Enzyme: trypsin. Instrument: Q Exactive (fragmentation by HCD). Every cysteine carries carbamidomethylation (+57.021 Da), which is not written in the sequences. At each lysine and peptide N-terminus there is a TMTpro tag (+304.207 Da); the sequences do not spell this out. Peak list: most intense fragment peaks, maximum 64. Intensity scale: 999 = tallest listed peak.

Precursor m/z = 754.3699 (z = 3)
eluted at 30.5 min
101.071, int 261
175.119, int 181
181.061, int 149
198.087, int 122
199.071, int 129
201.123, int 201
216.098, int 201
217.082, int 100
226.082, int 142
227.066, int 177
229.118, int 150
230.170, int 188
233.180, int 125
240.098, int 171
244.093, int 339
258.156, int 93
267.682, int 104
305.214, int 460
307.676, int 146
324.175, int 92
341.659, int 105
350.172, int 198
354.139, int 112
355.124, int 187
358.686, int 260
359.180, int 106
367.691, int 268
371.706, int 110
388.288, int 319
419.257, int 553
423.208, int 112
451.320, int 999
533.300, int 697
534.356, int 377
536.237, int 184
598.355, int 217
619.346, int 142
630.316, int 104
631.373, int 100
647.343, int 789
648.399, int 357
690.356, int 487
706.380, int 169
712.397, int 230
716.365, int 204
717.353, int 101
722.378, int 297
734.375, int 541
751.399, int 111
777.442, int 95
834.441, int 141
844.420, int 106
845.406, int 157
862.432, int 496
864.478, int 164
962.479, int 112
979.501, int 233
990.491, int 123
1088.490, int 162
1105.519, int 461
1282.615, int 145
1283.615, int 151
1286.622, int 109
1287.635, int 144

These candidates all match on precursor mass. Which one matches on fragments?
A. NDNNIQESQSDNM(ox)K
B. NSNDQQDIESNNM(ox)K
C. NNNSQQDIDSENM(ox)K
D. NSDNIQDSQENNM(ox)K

Answer: C

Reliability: high
Assignments:
101.071: imm. Q
198.087: internal SQ-H2O
199.071: internal SE-H2O
201.123: internal DI-CO
216.098: internal SQ
217.082: internal SE
229.118: internal DI
244.093: internal QD
305.214: whole tag
419.257: b1
451.320: y1
533.300: b2
534.356: y2-CH4SO
598.355: y2
619.346: a3
630.316: b3-NH3
647.343: b3
648.399: y3-CH4SO
706.380: a4
712.397: y3
716.365: b4-H2O
717.353: b4-NH3
734.375: b4
777.442: y4-CH4SO
834.441: a5
844.420: b5-H2O
845.406: b5-NH3
862.432: b5
864.478: y5-CH4SO
979.501: y6-CH4SO
990.491: b6
1088.490: b7-NH3
1105.519: b7